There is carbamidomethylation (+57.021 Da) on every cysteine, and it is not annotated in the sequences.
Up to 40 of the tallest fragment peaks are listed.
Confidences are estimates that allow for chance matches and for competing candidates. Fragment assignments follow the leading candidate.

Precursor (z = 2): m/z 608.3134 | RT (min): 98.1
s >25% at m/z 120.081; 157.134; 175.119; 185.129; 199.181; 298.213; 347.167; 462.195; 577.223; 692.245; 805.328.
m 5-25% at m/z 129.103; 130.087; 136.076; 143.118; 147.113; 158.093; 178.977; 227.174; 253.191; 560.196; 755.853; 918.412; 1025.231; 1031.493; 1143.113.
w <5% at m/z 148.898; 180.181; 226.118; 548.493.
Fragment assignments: 175.12 -> y1+; 347.17 -> y3+; 462.20 -> y4+; 577.22 -> y5+; 692.25 -> y6+; 805.33 -> y7+; 918.41 -> y8+; 1031.49 -> y9+; 185.13 -> b2+; 298.21 -> b3+; 158.09 -> y1-NH3+; 560.20 -> y5-NH3+; 157.13 -> a2+; 199.18 -> internal IL-CO; 227.17 -> internal IL
Match: AILILDN[Deamidated]DGDR
Assignment confidence: 0.99
Modified residues: deamidation on N7 | Precursor error: -1.7 ppm | Bonds covered: 8 of 10 | From protein: Coatomer subunit zeta-1 (COPZ1, P61923) | Observed mass: 1214.612 Da | Order not fixed by the main ion series: A1-I2, G9-D10

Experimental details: The material is from Homo sapiens. Digestion of the proteins employed trypsin. Peptide fragmentation: HCD.